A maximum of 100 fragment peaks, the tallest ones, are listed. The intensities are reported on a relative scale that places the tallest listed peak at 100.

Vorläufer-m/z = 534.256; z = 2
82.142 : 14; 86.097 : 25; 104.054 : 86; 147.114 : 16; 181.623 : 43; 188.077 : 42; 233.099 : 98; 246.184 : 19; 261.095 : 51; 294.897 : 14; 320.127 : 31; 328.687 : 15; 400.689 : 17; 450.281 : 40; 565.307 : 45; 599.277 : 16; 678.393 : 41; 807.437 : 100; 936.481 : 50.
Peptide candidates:
1. MEEIDGFVK (confident, 99%)
Modifications: none | Calculated monoisotopic mass: 1066.5005 Da | Explained intensity: 79% | Protein match: NADH dehydrogenase [ubiquinone] 1 alpha subcomplex subunit 12 (At4g26965, Q8RXY1) | Location: 31-39 | Observed mass: 1066.497 Da | Order not shown by the fragments: G6-F7
Matched peaks: 807.437 [y7] | 233.099 [a2] | 104.054 [M immonium] | 261.095 [b2] | 936.481 [y8] | 565.307 [y5] | 678.393 [y6] | 450.281 [y4] | 320.127 [internal-DGF] | 86.097 [L/I immonium] | 246.184 [y2] | 147.114 [y1]

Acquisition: Organism(s): Arabidopsis thaliana. Sample details: genotype: DCS2 overexpression (YFP tag); treatment: immunoprecipitation bait DCS2 (YFP tag). Digestion of the proteins employed trypsin. Instrument: Orbitrap Fusion; fragmentation: HCD.